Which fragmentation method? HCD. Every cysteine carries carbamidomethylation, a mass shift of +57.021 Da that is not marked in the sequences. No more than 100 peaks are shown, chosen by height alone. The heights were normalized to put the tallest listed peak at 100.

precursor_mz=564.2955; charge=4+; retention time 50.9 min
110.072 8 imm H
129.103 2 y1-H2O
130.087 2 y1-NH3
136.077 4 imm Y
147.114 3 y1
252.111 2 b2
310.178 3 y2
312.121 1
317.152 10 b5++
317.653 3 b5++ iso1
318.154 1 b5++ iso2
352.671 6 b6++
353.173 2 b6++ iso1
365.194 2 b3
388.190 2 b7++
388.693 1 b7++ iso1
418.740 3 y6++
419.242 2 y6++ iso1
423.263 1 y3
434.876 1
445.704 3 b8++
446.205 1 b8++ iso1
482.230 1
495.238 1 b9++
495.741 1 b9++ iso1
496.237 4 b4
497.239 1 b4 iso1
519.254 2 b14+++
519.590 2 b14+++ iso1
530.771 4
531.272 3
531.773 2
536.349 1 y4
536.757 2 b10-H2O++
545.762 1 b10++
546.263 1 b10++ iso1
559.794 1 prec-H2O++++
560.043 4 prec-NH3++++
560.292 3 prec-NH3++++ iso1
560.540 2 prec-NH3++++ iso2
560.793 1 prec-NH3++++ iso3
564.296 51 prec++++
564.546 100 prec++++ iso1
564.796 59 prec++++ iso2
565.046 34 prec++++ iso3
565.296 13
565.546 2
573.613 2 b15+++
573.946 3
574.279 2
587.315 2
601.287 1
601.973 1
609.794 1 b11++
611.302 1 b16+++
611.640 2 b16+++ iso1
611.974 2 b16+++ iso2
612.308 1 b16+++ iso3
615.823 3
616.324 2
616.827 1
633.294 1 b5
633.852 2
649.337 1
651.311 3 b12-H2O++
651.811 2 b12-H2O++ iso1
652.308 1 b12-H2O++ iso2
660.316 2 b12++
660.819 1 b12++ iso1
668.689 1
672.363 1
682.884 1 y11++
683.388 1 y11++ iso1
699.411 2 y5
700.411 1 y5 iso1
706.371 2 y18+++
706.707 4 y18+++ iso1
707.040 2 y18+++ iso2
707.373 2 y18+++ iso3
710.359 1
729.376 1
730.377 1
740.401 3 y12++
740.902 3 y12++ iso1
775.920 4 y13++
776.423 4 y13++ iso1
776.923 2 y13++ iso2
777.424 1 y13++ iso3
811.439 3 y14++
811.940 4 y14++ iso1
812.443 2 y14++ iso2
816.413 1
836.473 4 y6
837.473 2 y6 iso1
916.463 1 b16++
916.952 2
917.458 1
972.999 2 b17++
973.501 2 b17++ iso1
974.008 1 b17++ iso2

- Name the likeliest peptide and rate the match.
  HNLMHAADVTQTVHYLLYK (near certain, 99%)

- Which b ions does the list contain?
  b2, b3, b4, b5, b6, b7, b8, b9, b10, b11, b12, b14, b15, b16 and b17.

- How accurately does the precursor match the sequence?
  The theoretical m/z is 564.2914, which gives an error of +7.3 ppm.